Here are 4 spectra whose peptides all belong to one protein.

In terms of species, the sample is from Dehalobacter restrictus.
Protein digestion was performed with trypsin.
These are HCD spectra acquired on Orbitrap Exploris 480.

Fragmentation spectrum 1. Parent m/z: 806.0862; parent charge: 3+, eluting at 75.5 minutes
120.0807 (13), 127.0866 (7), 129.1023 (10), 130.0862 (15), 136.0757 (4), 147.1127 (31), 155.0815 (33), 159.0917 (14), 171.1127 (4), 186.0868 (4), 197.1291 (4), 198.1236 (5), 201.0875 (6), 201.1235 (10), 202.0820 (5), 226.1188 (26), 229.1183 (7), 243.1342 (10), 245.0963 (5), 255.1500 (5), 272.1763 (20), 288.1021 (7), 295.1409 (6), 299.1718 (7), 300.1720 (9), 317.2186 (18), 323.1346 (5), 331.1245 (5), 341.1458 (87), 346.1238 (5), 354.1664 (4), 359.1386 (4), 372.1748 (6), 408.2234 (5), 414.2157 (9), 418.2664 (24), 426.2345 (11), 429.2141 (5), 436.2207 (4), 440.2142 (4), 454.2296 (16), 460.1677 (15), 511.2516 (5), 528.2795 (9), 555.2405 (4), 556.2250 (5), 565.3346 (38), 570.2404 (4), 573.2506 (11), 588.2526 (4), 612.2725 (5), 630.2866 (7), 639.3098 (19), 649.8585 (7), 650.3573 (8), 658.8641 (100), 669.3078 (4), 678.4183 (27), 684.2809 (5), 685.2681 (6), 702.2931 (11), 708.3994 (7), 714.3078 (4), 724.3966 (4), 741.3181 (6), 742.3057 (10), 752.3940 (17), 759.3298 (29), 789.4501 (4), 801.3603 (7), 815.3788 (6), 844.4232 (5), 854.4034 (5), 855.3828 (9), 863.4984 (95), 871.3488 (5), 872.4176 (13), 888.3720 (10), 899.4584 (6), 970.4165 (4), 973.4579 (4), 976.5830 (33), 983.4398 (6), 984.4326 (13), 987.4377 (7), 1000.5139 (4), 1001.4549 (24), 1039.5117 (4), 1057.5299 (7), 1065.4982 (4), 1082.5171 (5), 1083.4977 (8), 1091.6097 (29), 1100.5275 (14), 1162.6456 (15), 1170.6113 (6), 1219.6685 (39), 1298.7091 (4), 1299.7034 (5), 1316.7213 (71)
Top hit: WINSEELEVPGADLGQIFTGIK (prob. 0.99)
Fragment ions:
658.8641	y13^2+
863.4984	y8
341.1458	int PGAD
1316.7213	y13
1219.6685	y12
565.3346	y5
155.0815	int PG
976.5830	y9
147.1127	y1
1091.6097	y10
759.3298	b6
678.4183	y6
226.1188	int PGA
1001.4549	b8
418.2664	y4
272.1763	a2
317.2186	y3
454.2296	int PGADL
130.0862	y1-NH3
1162.6456	y11
460.1677	int NSEE
1100.5275	b9
159.0917	immonium W
872.4176	b7
984.4326	b8-NH3
120.0807	immonium F
243.1342	int EL
742.3057	b6-NH3
201.1235	y4-NH3^2+
129.1023	y1-H2O
414.2157	b3
300.1720	b2
855.3828	b7-NH3
1083.4977	b9-NH3
650.3573	y13-NH3^2+
630.2866	b5
708.3994	y14^2+
229.1183	int EV
127.0866	int PG-CO
649.8585	y13-H2O^2+
299.1718	int LGQ
983.4398	b8-H2O
741.3181	b6-H2O
372.1748	int EEL
202.0820	int NS
612.2725	b5-H2O
331.1245	int NSE
844.4232	a7
1082.5171	b9-H2O
854.4034	b7-H2O
1299.7034	y13-NH3
346.1238	int SEE
511.2516	int PGADLG
197.1291	int VP
973.4579	a8
1298.7091	y13-H2O
186.0868	int GQ
789.4501	y7-NH3
354.1664	int EEL-H2O
171.1127	int LG

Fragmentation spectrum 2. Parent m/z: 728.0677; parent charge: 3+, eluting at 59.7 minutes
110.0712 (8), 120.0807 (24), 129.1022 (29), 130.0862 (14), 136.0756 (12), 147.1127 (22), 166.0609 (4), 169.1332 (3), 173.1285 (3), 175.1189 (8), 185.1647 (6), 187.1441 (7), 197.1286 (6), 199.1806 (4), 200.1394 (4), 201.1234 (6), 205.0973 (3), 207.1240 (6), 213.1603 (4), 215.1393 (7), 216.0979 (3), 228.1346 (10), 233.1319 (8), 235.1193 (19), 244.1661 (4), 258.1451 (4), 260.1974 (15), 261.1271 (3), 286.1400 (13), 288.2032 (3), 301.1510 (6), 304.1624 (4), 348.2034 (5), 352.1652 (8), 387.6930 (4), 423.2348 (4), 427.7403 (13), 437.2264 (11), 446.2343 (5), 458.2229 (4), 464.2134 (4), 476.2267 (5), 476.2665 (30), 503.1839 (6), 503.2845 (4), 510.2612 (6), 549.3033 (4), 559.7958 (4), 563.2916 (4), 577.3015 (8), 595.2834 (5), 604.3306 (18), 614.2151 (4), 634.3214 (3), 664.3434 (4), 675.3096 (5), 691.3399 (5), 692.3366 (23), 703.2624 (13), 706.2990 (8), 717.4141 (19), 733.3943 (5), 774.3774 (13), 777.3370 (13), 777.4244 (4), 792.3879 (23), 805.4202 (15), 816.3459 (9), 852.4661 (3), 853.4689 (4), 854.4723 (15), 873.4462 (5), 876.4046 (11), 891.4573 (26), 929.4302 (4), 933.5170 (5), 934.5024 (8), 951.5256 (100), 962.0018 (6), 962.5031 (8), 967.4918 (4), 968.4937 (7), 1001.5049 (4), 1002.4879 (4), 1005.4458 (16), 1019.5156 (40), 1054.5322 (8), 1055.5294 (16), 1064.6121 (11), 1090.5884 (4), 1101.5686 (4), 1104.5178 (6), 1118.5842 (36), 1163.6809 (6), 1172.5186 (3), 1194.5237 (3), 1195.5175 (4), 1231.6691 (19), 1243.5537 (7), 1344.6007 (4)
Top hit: KGDYLGGTVQVIPHITNEIK (prob. 0.99)
Fragment ions:
951.5256	y8
1019.5156	b10
1118.5842	b11
476.2665	y8^2+
129.1022	y1-H2O
891.4573	b9
692.3366	int PHITNE
792.3879	b8
147.1127	y1
235.1193	int PH
1231.6691	b12
717.4141	y6
604.3306	y5
854.4723	y7
260.1974	y2
130.0862	y1-NH3
427.7403	y7^2+
774.3774	b8-H2O
136.0756	immonium Y
1064.6121	y9
437.2264	b9-H2O^2+
228.1346	int VQ
962.5031	b18^2+ M+1
110.0712	immonium H
577.3015	b5
934.5024	y8-NH3
215.1393	int IT
187.1441	int IT-CO
185.1647	int VI-CO
301.1510	b3
510.2612	b10^2+
197.1286	int IT-H2O
1163.6809	y10
962.0018	b18^2+
201.1234	int TV
207.1240	int PH-CO
873.4462	b9-H2O
691.3399	b7
446.2343	b9^2+
933.5170	y8-H2O
733.3943	b14^2+
348.2034	int IPH
1090.5884	a11
200.1394	int VQ-CO
258.1451	int GTV
1002.4879	b10-NH3
563.2916	int PHITN
458.2229	int ITNE
1001.5049	b10-H2O
503.2845	y4
464.2134	b4
559.7958	b11^2+
387.6930	b8-H2O^2+
213.1603	int VI
549.3033	a5
173.1285	int TV-CO
216.0979	int TN
634.3214	b6

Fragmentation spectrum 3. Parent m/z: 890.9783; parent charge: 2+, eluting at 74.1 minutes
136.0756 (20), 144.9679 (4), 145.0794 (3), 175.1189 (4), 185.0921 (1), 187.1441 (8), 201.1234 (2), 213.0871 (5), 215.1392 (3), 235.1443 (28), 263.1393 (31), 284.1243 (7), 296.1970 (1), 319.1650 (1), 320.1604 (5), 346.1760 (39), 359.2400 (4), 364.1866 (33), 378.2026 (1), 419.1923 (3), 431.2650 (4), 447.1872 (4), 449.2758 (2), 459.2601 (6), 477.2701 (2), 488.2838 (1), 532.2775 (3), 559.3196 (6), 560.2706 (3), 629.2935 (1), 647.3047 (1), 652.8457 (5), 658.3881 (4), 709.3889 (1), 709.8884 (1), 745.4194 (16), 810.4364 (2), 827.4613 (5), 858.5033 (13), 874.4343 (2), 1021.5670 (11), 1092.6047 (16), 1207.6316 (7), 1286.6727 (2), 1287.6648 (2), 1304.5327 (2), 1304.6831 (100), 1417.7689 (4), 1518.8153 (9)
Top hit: YVTLPDAYLSVAEALR (prob. 0.99)
Fragment ions:
1304.6831	y12
346.1760	b3-H2O
364.1866	b3
263.1393	b2
235.1443	a2
136.0756	immonium Y
1092.6047	y10
745.4194	y7
858.5033	y8
1021.5670	y9
1518.8153	y14
187.1441	int TL-CO
1207.6316	y11
284.1243	int PDA
559.3196	y5
459.2601	b4-H2O
652.8457	y12^2+
213.0871	int PD
1417.7689	y13
447.1872	int PDAY
175.1189	y1
359.2400	y3
658.3881	y6
560.2706	int PDAYL
215.1392	int TL
449.2758	a4
201.1234	int VT
1287.6648	y12-NH3
1286.6727	y12-H2O
477.2701	b4
488.2838	y4
647.3047	int PDAYLS
185.0921	int PD-CO
709.8884	y13^2+ M+1
709.3889	y13^2+

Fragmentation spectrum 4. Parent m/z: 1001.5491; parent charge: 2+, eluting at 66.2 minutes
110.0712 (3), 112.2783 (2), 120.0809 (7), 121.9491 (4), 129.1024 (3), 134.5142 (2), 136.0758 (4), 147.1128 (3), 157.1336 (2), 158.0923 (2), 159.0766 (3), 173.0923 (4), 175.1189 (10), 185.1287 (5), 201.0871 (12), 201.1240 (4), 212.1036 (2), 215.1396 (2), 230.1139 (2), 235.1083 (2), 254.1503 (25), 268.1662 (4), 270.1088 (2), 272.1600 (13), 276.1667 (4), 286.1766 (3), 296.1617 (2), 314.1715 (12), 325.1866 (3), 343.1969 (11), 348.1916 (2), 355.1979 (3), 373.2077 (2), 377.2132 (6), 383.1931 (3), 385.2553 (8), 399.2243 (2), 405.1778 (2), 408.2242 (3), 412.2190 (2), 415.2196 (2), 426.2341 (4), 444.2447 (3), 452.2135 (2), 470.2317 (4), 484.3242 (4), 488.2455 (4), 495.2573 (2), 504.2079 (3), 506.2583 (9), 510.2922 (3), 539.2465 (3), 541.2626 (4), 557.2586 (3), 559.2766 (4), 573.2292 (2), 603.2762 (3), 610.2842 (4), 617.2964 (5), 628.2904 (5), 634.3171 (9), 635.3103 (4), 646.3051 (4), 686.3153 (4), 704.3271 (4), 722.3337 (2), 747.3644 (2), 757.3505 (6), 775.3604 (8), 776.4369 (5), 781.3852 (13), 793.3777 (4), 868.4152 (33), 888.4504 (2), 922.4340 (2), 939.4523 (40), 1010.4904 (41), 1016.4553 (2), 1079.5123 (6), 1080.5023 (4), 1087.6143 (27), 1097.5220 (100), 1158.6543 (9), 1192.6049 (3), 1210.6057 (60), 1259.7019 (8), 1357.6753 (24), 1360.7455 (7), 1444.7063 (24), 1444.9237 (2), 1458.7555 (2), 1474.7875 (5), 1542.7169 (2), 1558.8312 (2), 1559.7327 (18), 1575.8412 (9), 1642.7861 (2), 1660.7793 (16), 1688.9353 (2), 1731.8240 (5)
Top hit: EAIITNTTAPTIYEVPLR (prob. 0.99)
Fragment ions:
1087.6143	y9
314.1715	b3
201.0871	b2
175.1189	y1
1575.8412	y14
1158.6543	y10
1259.7019	y11
385.2553	y3
1360.7455	y12
1474.7875	y13
776.4369	y6
173.0923	a2
484.3242	y4
136.0758	immonium Y
286.1766	a3
510.2922	b5-H2O
296.1617	b3-H2O
158.0923	y1-NH3
1688.9353	y15

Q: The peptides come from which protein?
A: CTP synthase (pyrG, A0A857DP54).

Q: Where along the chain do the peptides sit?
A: KGDYLGGTVQVIPHITNEIK (104-123), EAIITNTTAPTIYEVPLR (234-251), YVTLPDAYLSVAEALR (299-314), WINSEELEVPGADLGQIFTGIK (328-349).

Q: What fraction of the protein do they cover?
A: In residues: 76 of 534, or 14%.